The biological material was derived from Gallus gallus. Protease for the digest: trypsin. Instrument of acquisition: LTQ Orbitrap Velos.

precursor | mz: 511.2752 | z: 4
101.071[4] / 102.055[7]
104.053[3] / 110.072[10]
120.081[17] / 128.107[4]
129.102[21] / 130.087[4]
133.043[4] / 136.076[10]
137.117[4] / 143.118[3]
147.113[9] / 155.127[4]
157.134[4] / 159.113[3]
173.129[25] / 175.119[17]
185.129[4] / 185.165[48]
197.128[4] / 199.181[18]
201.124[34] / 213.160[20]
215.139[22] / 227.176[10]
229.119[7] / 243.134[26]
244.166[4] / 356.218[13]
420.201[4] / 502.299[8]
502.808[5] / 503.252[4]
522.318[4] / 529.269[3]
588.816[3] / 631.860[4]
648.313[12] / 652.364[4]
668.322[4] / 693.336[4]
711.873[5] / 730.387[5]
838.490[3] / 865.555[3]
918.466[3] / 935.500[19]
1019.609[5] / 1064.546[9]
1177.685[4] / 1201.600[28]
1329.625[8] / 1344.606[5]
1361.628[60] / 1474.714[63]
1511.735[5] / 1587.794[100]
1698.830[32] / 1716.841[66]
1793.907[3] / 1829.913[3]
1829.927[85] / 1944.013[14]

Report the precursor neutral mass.
Neutral mass: 2041.072 Da; formula: (m/z − 1.00728) × 4.

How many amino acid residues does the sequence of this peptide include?
Residues: 16.

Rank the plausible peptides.
VLLELLC(cam)HEPC(cam)RPLHR - 0.99

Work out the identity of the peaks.
102.055 = imm(E); 110.072 = imm(H); 133.043 = imm(C(cam)); 175.119 = y1; 185.165 = a2; 199.181 = int LL-CO; 213.160 = b2; 215.139 = int LE-CO; 227.176 = int LL; 243.134 = int LE; 356.218 = int LLE; 522.318 = y4; 918.466 = y7-NH3; 935.500 = y7; 1064.546 = y8; 1201.600 = y9; 1344.606 = y10-NH3; 1361.628 = y10; 1474.714 = y11; 1587.794 = y12; 1698.830 = y13-H2O; 1716.841 = y13; 1829.927 = y14

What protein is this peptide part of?
Tripartite motif containing 28 (TRIM28, A0A8V0XCY7), residues 704 to 719; it is shared, with other genes numbering 1.